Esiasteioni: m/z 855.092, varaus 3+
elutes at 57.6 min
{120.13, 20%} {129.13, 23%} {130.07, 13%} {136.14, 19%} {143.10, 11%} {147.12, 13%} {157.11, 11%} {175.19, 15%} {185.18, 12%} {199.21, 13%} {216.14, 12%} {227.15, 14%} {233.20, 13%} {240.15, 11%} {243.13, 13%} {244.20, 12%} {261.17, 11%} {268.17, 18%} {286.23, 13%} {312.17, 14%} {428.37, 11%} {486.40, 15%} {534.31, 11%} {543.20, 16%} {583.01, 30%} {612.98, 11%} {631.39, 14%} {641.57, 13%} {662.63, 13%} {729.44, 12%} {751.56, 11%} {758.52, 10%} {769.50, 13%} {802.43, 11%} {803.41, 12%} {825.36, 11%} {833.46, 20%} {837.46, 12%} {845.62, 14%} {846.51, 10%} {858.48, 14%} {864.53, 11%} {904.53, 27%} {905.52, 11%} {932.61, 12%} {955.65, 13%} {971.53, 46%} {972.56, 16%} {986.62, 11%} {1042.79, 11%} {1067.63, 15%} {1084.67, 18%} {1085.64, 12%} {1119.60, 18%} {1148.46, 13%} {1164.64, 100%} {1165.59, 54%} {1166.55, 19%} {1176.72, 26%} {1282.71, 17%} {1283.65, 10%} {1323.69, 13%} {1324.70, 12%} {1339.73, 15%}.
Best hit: AVTRN[Deamidated]GEELLESVPYASDTIQNR
Posterior probability: 0.90
Ions assigned:
136.14 → immonium Y
143.10 → a2
175.19 → y1
428.37 → b4
486.40 → b9^2
583.01 → y10^2
631.39 → y5
729.44 → b7
833.46 → y7
858.48 → b8
904.53 → y8
905.52 → y8 M+1
971.53 → b9
972.56 → b9 M+1
1067.63 → y9 or b10-NH3
1084.67 → b10
1085.64 → b10 M+1
1164.64 → y10
1165.59 → y10 M+1
1282.71 → b12-H2O
1283.65 → b12-H2O M+1

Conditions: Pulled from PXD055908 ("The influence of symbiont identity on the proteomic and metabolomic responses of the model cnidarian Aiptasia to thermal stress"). The sample material stems from Exaiptasia diaphana. Experimental condition: material: host tissue fraction (symbionts removed). Digested with trypsin. The fragmentation method was HCD, and the measurements were made on Orbitrap Fusion Lumos. Low-resolution MS/MS; allow 0.5 m/z on fragment masses.